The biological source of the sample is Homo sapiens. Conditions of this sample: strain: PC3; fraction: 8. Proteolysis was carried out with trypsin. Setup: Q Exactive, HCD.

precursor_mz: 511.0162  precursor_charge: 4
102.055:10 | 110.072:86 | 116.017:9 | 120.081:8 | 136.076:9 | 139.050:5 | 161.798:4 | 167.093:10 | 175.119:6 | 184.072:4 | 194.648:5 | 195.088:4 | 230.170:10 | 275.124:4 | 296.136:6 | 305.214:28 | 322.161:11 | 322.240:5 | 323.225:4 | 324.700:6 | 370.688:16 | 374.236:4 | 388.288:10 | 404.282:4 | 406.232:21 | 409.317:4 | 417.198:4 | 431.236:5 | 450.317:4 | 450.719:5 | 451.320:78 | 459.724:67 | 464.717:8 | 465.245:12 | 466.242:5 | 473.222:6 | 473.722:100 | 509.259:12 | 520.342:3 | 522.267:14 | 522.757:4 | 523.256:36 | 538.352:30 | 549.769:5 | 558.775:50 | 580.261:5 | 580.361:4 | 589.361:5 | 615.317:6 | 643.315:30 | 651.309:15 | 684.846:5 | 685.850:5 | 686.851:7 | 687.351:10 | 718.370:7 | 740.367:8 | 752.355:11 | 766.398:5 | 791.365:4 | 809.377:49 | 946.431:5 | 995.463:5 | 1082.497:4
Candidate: [+304.2071]-C[+57.0215]GETGHVAINC[+57.0215]SK[+304.2071]
Estimated confidence: secure, 99%
PTMs: a TMTpro tag on the N-terminus, carbamidomethylation on C1, carbamidomethylation on C11 and a TMTpro tag on K13 | Chemical formula: C72[13C]14H143N21[15N]4O27S2 | Precursor mass error: -1.0 ppm | Explained intensity: 61% | Cleavages seen: 11 of 12 | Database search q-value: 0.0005 | Organism: Homo sapiens | Observed mass: 2040.036 Da
Peak labels:
E immonium	102.055
H immonium	110.072
internal-GH-28	167.093
internal-GH	195.088
internal-TGH	296.136
whole tag	305.214
y1	451.320
b6-18^2	464.717
b1	465.245
b6^2	473.722
y2-18	520.342
b2	522.267
b7^2	523.256
y2	538.352
b8-18^2	549.769
b8^2	558.775
b9^2	615.317
b3	651.309
b4	752.355
b5-18	791.365
b5	809.377
b6	946.431